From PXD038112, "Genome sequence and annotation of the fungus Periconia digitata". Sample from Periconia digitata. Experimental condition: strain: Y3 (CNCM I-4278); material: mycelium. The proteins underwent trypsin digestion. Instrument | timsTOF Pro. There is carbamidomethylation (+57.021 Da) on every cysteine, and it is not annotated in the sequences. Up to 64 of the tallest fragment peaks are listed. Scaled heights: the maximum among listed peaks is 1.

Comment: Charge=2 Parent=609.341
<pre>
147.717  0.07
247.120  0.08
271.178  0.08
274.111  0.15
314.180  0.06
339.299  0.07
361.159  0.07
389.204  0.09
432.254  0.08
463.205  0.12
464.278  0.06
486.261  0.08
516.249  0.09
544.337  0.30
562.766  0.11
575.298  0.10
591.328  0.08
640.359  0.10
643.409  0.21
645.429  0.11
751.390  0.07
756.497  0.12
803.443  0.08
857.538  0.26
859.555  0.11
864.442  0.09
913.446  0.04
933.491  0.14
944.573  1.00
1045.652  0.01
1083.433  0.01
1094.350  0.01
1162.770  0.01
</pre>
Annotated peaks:
* 544.337 = y5
* 643.409 = y6 +V
* 756.497 = y7 +L
* 857.538 = y8 +T
* 944.573 = y9 +S
* 464.278 = y9-17(2+)
Top candidate: SWSTLVIGVQK
Certainty: 99%
Mods: none | Explained intensity: 48% | Bond coverage: 5 of 10 | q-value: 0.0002 | Source protein: Polyketide synthase (PDIGIT_LOCUS13722, A0A9W4USX0) | Protein's organism: Periconia digitata